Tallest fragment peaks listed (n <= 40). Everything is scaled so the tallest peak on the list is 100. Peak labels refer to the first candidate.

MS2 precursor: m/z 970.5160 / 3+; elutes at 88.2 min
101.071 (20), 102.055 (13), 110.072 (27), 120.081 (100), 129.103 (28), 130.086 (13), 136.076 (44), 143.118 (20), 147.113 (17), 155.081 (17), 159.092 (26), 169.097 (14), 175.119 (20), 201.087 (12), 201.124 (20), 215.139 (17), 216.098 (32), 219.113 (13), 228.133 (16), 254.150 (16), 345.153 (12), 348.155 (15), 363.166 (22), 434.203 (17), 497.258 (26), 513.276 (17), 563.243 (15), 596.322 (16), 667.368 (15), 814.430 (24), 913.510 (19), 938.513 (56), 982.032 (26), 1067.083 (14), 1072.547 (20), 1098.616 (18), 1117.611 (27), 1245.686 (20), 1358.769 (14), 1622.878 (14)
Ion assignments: 175.119 y1 +R, 497.258 y4 +HQG, 596.322 y5 +V, 667.368 y6 +A, 814.430 y7 +F, 913.510 y8 +V, 1098.616 y9 +K[Carbamidomethyl], 1245.686 y10 +F, 1358.769 y11 +L, 1622.878 y13 +TY, 938.513 y16++ +PGV, 982.032 y17++ +S, 1067.083 y19++ +GL, 1117.611 y20++ +T, 216.098 b2 +NT, 363.166 b3 +F, 434.203 b4 +A, 563.243 b5 +E, 345.153 b3-H2O, 155.081 internal PG, 201.087 internal AE, 201.124 internal LS, 215.139 internal IT, 219.113 internal FA, 254.150 internal PGV, 348.155 internal FAE, 101.071 imm. Q, 102.055 imm. E, 110.072 imm. H, 120.081 imm. F, 136.076 imm. Y
Assignment: NTFAEITGLSPGVTYLFK[Carbamidomethyl]VFAVHQGR (confidence 90%)
Mods: carbamidomethylation on K18 | Theoretical neutral mass: 2908.5236 Da | Mass error: +0.9 ppm | Share of listed intensity explained: 81% | Cleavages seen: 18 of 25 | Measured neutral mass: 2908.526 Da | Stretches of unproven order: N1-T2, G8-L9, P11-V13, T14-Y15, H23-G25

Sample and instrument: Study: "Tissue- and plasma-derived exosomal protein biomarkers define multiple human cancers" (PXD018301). The study's record names Homo sapiens and Mus musculus. Protein digestion was performed with trypsin. Fragmentation by HCD.